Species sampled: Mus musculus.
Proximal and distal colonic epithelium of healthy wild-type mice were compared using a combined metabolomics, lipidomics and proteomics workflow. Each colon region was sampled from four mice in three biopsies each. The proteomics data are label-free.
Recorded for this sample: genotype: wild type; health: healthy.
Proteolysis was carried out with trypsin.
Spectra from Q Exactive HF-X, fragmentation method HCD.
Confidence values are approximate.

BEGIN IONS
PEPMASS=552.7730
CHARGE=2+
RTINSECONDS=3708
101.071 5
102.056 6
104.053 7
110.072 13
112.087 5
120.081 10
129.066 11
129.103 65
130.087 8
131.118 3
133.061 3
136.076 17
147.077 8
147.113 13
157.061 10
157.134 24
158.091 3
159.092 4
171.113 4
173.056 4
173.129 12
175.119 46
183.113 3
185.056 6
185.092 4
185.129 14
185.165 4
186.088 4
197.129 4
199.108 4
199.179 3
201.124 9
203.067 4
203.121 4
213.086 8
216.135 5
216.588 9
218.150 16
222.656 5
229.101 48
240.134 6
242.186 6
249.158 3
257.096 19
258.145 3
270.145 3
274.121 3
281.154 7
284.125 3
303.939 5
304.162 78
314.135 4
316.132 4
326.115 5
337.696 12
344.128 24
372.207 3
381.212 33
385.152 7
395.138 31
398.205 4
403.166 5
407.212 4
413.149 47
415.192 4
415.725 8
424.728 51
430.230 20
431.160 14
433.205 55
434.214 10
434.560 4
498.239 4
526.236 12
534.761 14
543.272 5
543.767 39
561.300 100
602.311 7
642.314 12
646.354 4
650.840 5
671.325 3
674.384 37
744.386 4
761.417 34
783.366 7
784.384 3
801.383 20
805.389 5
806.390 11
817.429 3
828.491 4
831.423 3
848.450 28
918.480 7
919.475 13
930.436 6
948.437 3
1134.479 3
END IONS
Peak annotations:
175.119	y(1) +R
304.162	y(2) +E
433.205	y(3) +E
561.300	y(4) +K
281.154	y(4)^2
674.384	y(5) +L
337.696	y(5)^2
761.417	y(6) +S
381.212	y(6)^2
848.450	y(7) +S
424.728	y(7)^2
257.096	b(2) +C[+39.9949]L
344.128	b(3) +S
431.160	b(4) +S
801.383	b(7) +LKE
158.091	y(1)-17
415.192	y(3)-18
744.386	y(6)-17
372.207	y(6)-18^2
831.423	y(7)-17
415.725	y(7)-18^2
326.115	b(3)-18
413.149	b(4)-18
526.236	b(5)-18
783.366	b(7)-18
229.101	a(2)
316.132	a(3)
403.166	a(4)
543.767	prec-18^2
173.129	internal LS-28
183.113	internal LS-18
201.124	internal LS
240.134	internal KE-18
242.186	internal LK
258.145	internal KE
102.056	immonium E
112.087	immonium R-17
Putative peptide: C[+39.9949]LSSLKEER
Confidence: moderate, 75%
Measured neutral mass: 1103.531 Da